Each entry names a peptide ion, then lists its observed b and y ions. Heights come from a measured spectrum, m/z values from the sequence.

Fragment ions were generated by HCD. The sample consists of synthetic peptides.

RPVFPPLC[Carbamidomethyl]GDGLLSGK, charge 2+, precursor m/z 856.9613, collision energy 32
-----
peak 147.113 24 "y1",
peak 204.134 54 "y2",
peak 254.161 5 "b2",
peak 291.166 100 "y3",
peak 353.230 11 "b3",
peak 404.250 40 "y4",
peak 500.298 55 "b4",
peak 512.773 5 "b9²⁺",
peak 517.334 7 "y5",
peak 570.287 16 "b10²⁺",
peak 574.356 32 "y6",
peak 598.798 50 "b11²⁺",
peak 607.316 4 "y12²⁺",
peak 655.340 16 "b12²⁺",
peak 711.882 8 "b13²⁺",
peak 746.404 9 "y8",
peak 755.398 7 "b14²⁺",
peak 783.909 3 "b15²⁺",
peak 807.488 34 "b7",
peak 906.435 7 "y9",
peak 967.518 14 "b8",
peak 1024.540 3 "b9",
peak 1116.572 5 "y11",
peak 1139.567 57 "b10",
peak 1196.588 60 "b11",
peak 1213.625 34 "y12",
peak 1309.672 63 "b12",
peak 1360.693 7 "y13",
peak 1422.756 41 "b13",
peak 1509.788 17 "b14",
peak 1556.814 7 "y15",
peak 1566.810 13 "b15"
-----

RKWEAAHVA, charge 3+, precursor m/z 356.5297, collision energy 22
-----
peak 143.105 1 "b2²⁺",
peak 189.123 7 "y2",
peak 234.632 1 "y5²⁺",
peak 236.145 2 "b3²⁺",
peak 285.203 2 "b2",
peak 300.666 1 "b4²⁺",
peak 326.182 1 "y3",
peak 336.185 1 "b5²⁺",
peak 371.703 1 "b6²⁺",
peak 392.193 1 "y7²⁺",
peak 397.219 2 "y4",
peak 440.233 100 "b7²⁺",
peak 468.257 4 "y5",
peak 471.283 1 "b3",
peak 489.767 2 "b8²⁺",
peak 597.299 2 "y6",
peak 600.325 1 "b4",
peak 671.362 1 "b5",
peak 742.399 3 "b6",
peak 783.378 1 "y7"
-----

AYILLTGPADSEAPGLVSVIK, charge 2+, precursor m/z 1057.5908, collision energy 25
-----
peak 147.113 10 "y1",
peak 235.108 6 "b2",
peak 260.197 25 "y2",
peak 348.192 23 "b3",
peak 359.265 9 "y3",
peak 446.297 70 "y4",
peak 461.276 38 "b4",
peak 545.366 23 "y5",
peak 574.360 25 "b5",
peak 675.408 14 "b6",
peak 715.471 4 "y7",
peak 720.391 4 "y15²⁺",
peak 732.429 6 "b7",
peak 812.524 100 "y8",
peak 883.999 3 "y18²⁺",
peak 1214.663 6 "y12",
peak 1302.658 16 "b13",
peak 1382.753 14 "y14",
peak 1439.774 16 "y15",
peak 1540.822 8 "y16",
peak 1668.884 6 "b17"
-----

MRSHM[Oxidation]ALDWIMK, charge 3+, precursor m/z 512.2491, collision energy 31
-----
peak 147.113 24 "y1",
peak 256.624 13 "b4²⁺",
peak 278.153 23 "y2",
peak 288.149 1 "b2",
peak 330.141 24 "b5²⁺",
peak 365.660 15 "b6²⁺",
peak 375.181 1 "b3",
peak 391.237 8 "y3",
peak 422.202 3 "b7²⁺",
peak 479.715 28 "b8²⁺",
peak 512.240 100 "b4",
peak 572.755 15 "b9²⁺",
peak 577.317 8 "y4",
peak 629.297 4 "b10²⁺",
peak 659.275 1 "b5",
peak 692.344 10 "y5",
peak 702.350 2 "y11²⁺",
peak 805.428 8 "y6",
peak 843.396 1 "b7",
peak 876.465 10 "y7",
peak 958.423 7 "b8",
peak 1023.500 1 "y8",
peak 1144.503 3 "b9"
-----